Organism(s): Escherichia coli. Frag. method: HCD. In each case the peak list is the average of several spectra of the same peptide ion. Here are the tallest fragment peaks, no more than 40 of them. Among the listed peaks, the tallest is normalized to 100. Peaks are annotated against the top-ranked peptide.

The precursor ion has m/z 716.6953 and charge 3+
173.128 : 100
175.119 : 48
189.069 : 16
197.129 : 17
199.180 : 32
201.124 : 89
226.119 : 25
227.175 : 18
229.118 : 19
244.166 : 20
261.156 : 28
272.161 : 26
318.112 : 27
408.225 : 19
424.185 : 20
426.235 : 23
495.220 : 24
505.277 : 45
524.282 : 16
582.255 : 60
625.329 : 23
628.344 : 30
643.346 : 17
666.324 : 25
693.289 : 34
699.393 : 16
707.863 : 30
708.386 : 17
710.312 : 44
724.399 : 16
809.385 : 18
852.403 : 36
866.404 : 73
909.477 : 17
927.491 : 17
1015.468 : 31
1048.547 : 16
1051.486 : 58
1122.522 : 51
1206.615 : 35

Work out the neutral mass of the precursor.
From (m/z − 1.00728) × 3 we get 2147.064 Da.

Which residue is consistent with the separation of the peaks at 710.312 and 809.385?
Observed 99.073, residue mass 99.068, matched to valine (V).

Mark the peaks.
ion	m/z
y2 +NK	261.156
y3 +M[+31.9898]	424.185
y4 +A	495.220
y5 +S	582.255
y6 +Q	710.312
y7 +V	809.385
y8 +G	866.404
y10 +GQ	1051.486
y11 +A	1122.522
b2 +SL	201.124
b3 +A	272.161
b8	643.346
b12	927.491
y6-17	693.289
b5-18	426.235
b8-18	625.329
b9-18	724.399
b12-18	909.477
a2	173.128
a3	244.166

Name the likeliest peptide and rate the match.
* SLATAAGAVAGGVAGQGVQSAM[+31.9898]NK	99%

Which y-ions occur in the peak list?
y2, y3, y4, y5, y6, y7, y8, y10 and y11.

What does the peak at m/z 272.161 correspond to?
m/z: 272.161 | Ion: b3 | Description: the first 3 residues (SLA), charge 1+

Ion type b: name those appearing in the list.
b2, b3, b8 and b12.